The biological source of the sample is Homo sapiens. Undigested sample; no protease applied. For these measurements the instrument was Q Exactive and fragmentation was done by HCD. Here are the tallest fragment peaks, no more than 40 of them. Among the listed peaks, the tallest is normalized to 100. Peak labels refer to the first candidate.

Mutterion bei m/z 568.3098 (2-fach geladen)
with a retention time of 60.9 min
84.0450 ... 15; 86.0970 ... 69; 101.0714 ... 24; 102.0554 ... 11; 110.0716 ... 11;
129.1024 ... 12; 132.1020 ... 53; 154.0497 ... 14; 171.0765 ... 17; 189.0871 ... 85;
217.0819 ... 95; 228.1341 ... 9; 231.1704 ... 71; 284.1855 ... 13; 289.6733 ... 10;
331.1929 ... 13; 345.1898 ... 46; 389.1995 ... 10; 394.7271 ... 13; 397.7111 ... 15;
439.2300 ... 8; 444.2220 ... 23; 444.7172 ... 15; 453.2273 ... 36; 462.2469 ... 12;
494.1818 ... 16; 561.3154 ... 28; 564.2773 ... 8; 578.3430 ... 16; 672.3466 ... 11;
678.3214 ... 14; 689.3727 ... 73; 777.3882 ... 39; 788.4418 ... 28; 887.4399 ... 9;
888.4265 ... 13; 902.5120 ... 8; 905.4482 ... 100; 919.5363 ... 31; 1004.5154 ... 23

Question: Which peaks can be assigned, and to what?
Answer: 84.0450 = Imm-E-H2O | 86.0970 = Imm-L/I | 101.0714 = Imm-Q | 102.0554 = Imm-E | 110.0716 = Imm-H | 132.1020 = y1 | 189.0871 = a2 | 217.0819 = b2 | 228.1341 = internal VQ | 231.1704 = y2 | 389.1995 = b7^2 | 444.2220 = b8-H2O^2 | 444.7172 = b8-NH3^2 | 453.2273 = b8^2 | 462.2469 = internal PLHN | 561.3154 = internal PLHNV | 564.2773 = b5 | 678.3214 = b6 | 689.3727 = internal PLHNVQ | 777.3882 = b7 | 887.4399 = b8-H2O | 888.4265 = b8-NH3 | 902.5120 = y8-NH3 | 905.4482 = b8 | 919.5363 = y8 | 1004.5154 = b9

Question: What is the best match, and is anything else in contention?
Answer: SEPLHNVQVL, 99%

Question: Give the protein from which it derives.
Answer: Mitotic checkpoint serine/threonine-protein kinase BUB1 (BUB1, O43683), residues 159 to 168.

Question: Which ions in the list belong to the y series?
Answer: y1, y2 and y8.

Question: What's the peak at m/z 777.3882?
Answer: The ion at m/z 777.3882 is b7, corresponding to the first 7 residues (SEPLHNV), charge 1+.